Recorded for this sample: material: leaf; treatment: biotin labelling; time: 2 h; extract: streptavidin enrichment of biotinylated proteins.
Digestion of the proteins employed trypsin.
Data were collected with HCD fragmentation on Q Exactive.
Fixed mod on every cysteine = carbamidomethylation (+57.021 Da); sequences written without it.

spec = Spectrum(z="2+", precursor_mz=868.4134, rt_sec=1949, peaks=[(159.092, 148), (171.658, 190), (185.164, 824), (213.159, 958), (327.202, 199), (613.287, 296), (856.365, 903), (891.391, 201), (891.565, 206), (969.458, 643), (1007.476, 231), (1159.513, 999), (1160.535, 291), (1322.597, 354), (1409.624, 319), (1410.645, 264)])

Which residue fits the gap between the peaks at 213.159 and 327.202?
Observed 114.043, residue mass 114.043, matched to asparagine (N).

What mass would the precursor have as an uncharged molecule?
Take the m/z, subtract 1.00728, multiply what remains by 2, and you get 1734.812 Da.

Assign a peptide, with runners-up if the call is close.
1. VLNSYW(+3.99)INEDSTYK (prob. 90%)

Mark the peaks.
y9 = 1159.513; b2 = 213.159; y7 = 856.365; a2 = 185.164; y8 = 969.458; y10 = 1322.597; y11 = 1409.624; y5 = 613.287; b3 = 327.202; Imm-W = 159.092

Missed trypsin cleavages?
Missed cleavages: none.